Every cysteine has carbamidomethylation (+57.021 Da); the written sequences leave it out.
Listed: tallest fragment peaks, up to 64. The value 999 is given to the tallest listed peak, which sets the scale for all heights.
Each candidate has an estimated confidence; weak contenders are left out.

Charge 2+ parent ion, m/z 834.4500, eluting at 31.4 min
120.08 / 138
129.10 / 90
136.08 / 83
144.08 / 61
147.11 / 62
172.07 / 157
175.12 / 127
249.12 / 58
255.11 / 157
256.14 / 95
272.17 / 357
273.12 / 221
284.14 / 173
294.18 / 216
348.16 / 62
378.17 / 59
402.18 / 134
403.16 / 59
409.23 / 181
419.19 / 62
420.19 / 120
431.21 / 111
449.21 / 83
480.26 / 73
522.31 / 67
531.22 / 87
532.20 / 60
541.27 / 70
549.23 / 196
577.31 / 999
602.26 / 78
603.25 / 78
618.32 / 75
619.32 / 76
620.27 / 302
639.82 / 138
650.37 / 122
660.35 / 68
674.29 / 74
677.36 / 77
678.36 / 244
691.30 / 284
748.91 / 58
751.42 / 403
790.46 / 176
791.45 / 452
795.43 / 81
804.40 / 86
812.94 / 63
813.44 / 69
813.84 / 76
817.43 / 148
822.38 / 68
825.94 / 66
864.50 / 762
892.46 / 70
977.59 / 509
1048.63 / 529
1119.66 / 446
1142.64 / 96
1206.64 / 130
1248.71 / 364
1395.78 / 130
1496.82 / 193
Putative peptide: [Carbamyl]-QTFEAAILTQLHPR
Assignment confidence: confident
Next best: none found
Precursor mass error: +3.8 ppm; Protein: Exosome complex component RRP41 (EXOSC4, Q9NPD3); Position in protein: 105-118; Taxon: Homo sapiens; Measured neutral mass: 1666.885 Da; Residues the ladder does not order: none
Labelled peaks: 175.12 y1; 272.17 y2; 409.23 y3; 522.31 y4; 650.37 y5; 751.42 y6; 864.50 y7; 977.59 y8; 1048.63 y9; 1119.66 y10; 1248.71 y11; 1395.78 y12; 1496.82 y13; 748.91 y13++; 172.07 b1; 273.12 b2; 420.19 b3; 549.23 b4; 620.27 b5; 691.30 b6; 255.11 b2-H2O; 402.18 b3-H2O; 403.16 b3-NH3; 531.22 b4-H2O; 532.20 b4-NH3; 602.26 b5-H2O; 144.08 a1; 825.94 precursor-NH3++; 249.12 internal TF; 348.16 internal FEA; 378.17 internal TFE; 419.19 internal FEAA; 480.26 internal TQLH; 120.08 imm. F

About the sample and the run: The biological material was derived from Homo sapiens. Proteins were proteolysed with trypsin. Fragmentation | HCD.